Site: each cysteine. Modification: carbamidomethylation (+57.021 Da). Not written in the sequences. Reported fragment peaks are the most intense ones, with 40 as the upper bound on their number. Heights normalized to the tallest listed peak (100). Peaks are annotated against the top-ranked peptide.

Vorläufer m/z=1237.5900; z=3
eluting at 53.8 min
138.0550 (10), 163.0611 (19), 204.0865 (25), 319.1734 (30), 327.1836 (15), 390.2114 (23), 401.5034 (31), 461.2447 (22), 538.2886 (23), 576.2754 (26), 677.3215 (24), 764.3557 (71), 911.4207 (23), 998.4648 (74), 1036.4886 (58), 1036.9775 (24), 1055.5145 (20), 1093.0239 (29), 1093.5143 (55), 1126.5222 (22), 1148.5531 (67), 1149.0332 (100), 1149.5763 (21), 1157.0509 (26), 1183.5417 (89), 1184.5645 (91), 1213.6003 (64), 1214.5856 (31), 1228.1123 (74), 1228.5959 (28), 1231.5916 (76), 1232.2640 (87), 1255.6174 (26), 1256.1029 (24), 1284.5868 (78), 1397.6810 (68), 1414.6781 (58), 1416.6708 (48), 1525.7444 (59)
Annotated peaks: 319.1734: y3; 390.2114: y4; 461.2447: y5; 576.2754: y6; 677.3215: y7; 764.3557: y8; 911.4207: y9; 998.4648: y10; 1036.4886: b20^2; 1093.0239: b21^2; 1126.5222: y11; 1148.5531: y22^2; 1157.0509: b22^2; 1183.5417: y12; 1213.6003: b23^2; 1231.5916: precursor-NH3^3; 1255.6174: b24-NH3^2; 1284.5868: y13; 1397.6810: y14; 1414.6781: b14; 1525.7444: y15
First choice: STSTPNVHMVSTTAPMDSNLIQLTGQSFSTDAAGSR selected as M+1 - 90%
Chemical formula: C153H249N45O58S2
Monoisotopic mass: 3708.7360 Da
Intensity explained: 58%
Protein: Serine/threonine-protein kinase A-Raf (ARAF, P10398)
Protein positions: 212-247
Protein's organism: Homo sapiens
Neutral mass: 3709.748 Da (M+1 peak)

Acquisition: The sample was taken from Homo sapiens. Cleavage enzyme: trypsin. The experiment used HCD for fragmentation.